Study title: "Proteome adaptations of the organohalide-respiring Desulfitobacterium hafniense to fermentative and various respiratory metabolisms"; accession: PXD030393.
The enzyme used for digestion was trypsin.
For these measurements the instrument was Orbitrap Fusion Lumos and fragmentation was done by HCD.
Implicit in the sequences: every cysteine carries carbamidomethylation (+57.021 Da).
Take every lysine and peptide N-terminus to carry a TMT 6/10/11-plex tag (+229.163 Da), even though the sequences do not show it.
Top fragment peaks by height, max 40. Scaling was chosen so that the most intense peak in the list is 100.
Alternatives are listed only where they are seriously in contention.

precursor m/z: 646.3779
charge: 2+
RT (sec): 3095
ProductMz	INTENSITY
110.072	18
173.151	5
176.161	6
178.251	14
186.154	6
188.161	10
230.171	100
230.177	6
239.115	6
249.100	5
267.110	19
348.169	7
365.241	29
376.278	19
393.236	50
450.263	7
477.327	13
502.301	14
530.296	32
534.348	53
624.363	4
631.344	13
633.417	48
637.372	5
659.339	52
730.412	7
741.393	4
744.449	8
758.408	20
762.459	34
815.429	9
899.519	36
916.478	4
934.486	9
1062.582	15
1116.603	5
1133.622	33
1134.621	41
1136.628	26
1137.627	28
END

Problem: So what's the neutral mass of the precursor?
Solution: 1290.741 Da, i.e. (m/z − 1.00728) × 2.

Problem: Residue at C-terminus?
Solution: That is lysine (K).

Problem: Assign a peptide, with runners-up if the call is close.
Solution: YHEVGTK [99%]

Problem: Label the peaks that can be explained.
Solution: 376.278 y1, 477.327 y2, 534.348 y3, 633.417 y4, 762.459 y5, 899.519 y6, 450.263 y6++, 393.236 b1, 530.296 b2, 659.339 b3, 758.408 b4, 815.429 b5, 916.478 b6, 744.449 y5-H2O, 365.241 a1, 502.301 a2, 631.344 a3, 730.412 a4, 637.372 parent-H2O++, 239.115 int. HE-CO, 249.100 int. HE-H2O, 267.110 int. HE, 110.072 imm(H), 230.171 cleaved tag